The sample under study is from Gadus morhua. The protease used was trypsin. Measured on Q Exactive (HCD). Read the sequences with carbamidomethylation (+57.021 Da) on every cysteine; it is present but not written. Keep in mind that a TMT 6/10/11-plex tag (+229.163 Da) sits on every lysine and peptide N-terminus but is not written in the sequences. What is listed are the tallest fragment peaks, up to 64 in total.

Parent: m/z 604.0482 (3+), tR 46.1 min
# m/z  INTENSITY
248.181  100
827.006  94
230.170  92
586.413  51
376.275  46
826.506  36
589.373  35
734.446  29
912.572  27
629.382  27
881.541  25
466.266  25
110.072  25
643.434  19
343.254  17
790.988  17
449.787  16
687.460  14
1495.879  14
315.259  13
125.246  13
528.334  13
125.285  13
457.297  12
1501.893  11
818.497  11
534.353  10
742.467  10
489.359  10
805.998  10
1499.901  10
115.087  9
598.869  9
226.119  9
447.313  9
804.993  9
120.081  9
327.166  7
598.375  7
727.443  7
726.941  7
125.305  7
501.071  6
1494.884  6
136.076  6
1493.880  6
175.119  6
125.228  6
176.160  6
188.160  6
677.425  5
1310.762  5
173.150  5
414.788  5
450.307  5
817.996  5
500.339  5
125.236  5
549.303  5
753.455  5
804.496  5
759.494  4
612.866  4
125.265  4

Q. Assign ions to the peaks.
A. [(376.28, "y1"), (489.36, "y2"), (586.41, "y3"), (687.46, "y4"), (912.57, "y6"), (677.43, "y10 2+"), (734.45, "y11 2+"), (343.25, "b1"), (457.30, "b2"), (528.33, "b3"), (629.38, "b4"), (742.47, "b5"), (449.79, "b6 2+"), (612.87, "b9 2+"), (881.54, "b6-NH3"), (315.26, "a1"), (500.34, "a3"), (598.38, "parent-NH3 3+"), (327.17, "internal PQT"), (230.17, "intact tag")]

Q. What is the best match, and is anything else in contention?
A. LNATIRPQTPLK (prob. 99%)

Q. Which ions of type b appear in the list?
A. b1, b2, b3, b4, b5, b6 and b9.

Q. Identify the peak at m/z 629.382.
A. m/z: 629.382 | Ion: b4 | Description: the first 4 residues (LNAT), charge 1+